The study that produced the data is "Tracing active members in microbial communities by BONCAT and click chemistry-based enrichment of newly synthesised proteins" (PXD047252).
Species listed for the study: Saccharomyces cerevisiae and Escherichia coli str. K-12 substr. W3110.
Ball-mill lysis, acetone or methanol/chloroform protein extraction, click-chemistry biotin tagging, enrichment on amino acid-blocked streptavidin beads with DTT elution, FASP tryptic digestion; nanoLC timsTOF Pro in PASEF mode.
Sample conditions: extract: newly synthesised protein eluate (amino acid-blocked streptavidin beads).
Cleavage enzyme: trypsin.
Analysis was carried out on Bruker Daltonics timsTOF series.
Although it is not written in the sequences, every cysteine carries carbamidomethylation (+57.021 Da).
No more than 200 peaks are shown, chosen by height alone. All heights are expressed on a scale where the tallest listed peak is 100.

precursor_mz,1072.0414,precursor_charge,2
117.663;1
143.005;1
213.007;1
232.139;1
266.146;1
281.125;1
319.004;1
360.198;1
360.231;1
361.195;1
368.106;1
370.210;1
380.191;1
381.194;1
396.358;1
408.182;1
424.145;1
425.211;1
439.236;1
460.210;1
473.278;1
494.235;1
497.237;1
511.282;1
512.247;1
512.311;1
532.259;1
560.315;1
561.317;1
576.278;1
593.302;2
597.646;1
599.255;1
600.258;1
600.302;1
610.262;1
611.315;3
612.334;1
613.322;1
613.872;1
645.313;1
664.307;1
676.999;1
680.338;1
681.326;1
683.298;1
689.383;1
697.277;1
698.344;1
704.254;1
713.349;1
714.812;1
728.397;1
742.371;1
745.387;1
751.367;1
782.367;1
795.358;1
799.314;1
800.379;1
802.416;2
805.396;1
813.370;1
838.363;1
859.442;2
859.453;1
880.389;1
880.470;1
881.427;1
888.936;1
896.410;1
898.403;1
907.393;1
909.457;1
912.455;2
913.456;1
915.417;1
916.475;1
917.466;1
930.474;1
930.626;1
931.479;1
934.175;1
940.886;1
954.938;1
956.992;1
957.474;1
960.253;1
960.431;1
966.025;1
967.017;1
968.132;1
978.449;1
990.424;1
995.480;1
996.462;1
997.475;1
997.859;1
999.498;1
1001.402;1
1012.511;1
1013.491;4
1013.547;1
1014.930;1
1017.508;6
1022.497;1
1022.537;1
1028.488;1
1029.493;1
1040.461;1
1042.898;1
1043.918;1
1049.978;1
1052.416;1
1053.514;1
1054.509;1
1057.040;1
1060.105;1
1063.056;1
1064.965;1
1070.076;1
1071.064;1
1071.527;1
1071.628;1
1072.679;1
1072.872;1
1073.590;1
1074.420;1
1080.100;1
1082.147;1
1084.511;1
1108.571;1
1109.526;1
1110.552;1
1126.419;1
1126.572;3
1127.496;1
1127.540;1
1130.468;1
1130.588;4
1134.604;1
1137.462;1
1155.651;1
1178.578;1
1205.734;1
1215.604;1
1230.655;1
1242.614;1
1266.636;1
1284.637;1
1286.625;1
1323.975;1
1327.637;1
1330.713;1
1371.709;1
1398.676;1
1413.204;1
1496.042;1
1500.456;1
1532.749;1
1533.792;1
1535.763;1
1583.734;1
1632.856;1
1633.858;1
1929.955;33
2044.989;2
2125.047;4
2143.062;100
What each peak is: 232.139 y2 +GR; 360.198 y3 +Q; 473.278 y4 +L; 560.315 y5 +S; 745.387 y7 +GQ; 802.416 y8 +G; 859.442 y9 +G; 930.474 y10 +A; 1017.508 y11 +S; 1130.588 y12 +I; 1330.713 y14 +TV; 1532.749 y16 +SD; 1929.955 y21; 1022.497 y22^2+ +N; 425.211 b5; 512.247 b6 +S; 611.315 b7 +V; 698.344 b8 +S; 813.370 b9 +D; 1013.491 b11 +TV; 1126.572 b12 +I; 1284.637 b14 +SA; 1398.676 b16 +GG; 912.455 y10-H2O; 999.498 y11-H2O; 408.182 b5-NH3; 494.235 b6-H2O; 593.302 b7-H2O; 680.338 b8-H2O; 681.326 b8-NH3; 795.358 b9-H2O; 896.410 b10-H2O; 995.480 b11-H2O; 996.462 b11-NH3; 1108.571 b12-H2O; 1266.636 b14-H2O; 2143.062 precursor; 561.317 y5 isotope; 913.456 y10-H2O isotope; 931.479 y10 isotope
Candidate: VNPGGSVSDTVISAGGGQSLQGR [highly likely, 90%]
Modified residues: none
Formula: C87H147N29O34
Calculated mass: 2142.0665 Da
Precursor mass error: +0.8 ppm
Explained intensity: 80%
Bond coverage: 17 of 22
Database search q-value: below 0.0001
Precursor neutral mass: 2142.068 Da
Residues the ladder does not order: P3-G5, T10-V11, G17-Q18, G22-R23